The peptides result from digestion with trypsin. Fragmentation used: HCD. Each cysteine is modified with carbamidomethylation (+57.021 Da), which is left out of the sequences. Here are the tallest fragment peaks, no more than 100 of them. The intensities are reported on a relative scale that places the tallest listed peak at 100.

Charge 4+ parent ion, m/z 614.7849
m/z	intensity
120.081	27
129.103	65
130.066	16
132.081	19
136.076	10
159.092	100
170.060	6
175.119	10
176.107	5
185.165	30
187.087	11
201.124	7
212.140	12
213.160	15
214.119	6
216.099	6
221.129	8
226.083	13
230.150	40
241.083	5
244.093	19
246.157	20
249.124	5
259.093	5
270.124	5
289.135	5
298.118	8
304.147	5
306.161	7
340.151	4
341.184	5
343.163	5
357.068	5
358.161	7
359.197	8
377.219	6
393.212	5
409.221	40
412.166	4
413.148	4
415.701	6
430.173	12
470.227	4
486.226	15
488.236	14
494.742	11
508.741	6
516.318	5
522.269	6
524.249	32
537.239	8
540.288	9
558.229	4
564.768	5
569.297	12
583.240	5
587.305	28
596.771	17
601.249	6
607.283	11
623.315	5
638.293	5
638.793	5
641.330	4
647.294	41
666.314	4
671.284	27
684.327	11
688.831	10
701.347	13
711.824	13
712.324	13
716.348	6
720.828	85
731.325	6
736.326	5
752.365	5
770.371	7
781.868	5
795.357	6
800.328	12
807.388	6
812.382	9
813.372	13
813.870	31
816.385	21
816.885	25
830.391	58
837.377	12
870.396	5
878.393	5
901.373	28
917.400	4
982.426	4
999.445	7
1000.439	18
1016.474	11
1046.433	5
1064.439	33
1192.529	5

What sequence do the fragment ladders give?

Precursor (4+) at m/z 614.7849: neutral mass 2455.110 Da.

Series: y; read from: C-terminus; start: water plus a proton (19.018):
y1 175.119: +156.101 = R
y2 246.157: +71.038 = A
y3 409.221: +163.064 = Y
y4 524.249: +115.028 = D
y5 671.284: +147.035 = M(+15.99)
y6 800.328: +129.044 = E
y7 901.373: +101.045 = T
y8 1064.439: +163.066 = Y
y9 1192.529: +128.090 = K
Remaining mass between the last y ion and MH+: 1263.59 = a gap, not read here

Reading from the N-terminal end, the b series starts at a proton (1.007):
b2 230.150: +229.143 = possibly K + T (order not shown)
b3 359.197: +129.047 = E
b4 488.236: +129.039 = E
b5 587.305: +99.069 = V
b6 701.347: +114.042 = N
b7 830.391: +129.044 = E
b8 1016.474: +186.083 = W

Joining the ladders at b 1016.474 and y 1192.529: 248.12 = possibly F + T (order not shown)

Together the steps give {229.143}EEVNEW{248.12}KYTEM(+15.99)DYAR, with each open stretch written as its mass.

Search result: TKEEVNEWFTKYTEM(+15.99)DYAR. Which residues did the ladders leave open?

TK weighs 229.143, for the gap of 229.143.
FT weighs 248.116, for the gap of 248.12.
The whole peptide comes to 2455.100 Da, against 2455.110 measured.

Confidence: almost certain, 99%
Peak identities: 159.092 imm(W), 720.828 y11(2+), 830.391 b7, 647.294 y10(2+), 230.150 b2, 409.221 y3, 1064.439 y8, 524.249 y4, 813.870 y12(2+), 901.373 y7, 587.305 b5, 671.284 y5, 120.081 imm(F), 246.157 y2, 244.093 int(NE), 1000.439 y8-CH4SO, 596.771 y9(2+), 488.236 b4, 226.083 int(NE-H2O), 712.324 y11-H2O(2+) M+1, 711.824 y11-H2O(2+), 813.372 b7-NH3, 701.347 b6, 837.377 y7-CH4SO, 430.173 int(NEW), 569.297 b5-H2O, 800.328 y6, 212.140 b2-H2O, 684.327 b6-NH3, 1016.474 b8, 607.283 y5-CH4SO, 688.831 y11-CH4SO(2+), 175.119 y1, 136.076 imm(Y), 812.382 b7-H2O, 359.197 b3, 221.129 int(FT-CO), 999.445 b8-NH3, 358.161 int(EEV), 216.099 int(NE-CO), 415.701 b7(2+), 214.119 int(VN), 508.741 b8(2+), 377.219 int(FTK), 736.326 y6-CH4SO, 343.163 int(EVN), 249.124 int(FT), 564.768 y9-CH4SO(2+), 638.793 y10-H2O(2+) M+1, 781.868 y12-CH4SO(2+), 259.093 int(EE), 393.212 int(TKY), 341.184 b3-H2O, 878.393 y13(2+), 638.293 y10-H2O(2+), 1046.433 y8-H2O, 1192.529 y9, 241.083 int(EE-H2O), 470.227 b4-H2O, 340.151 int(EEV-H2O), 412.166 int(NEW-H2O)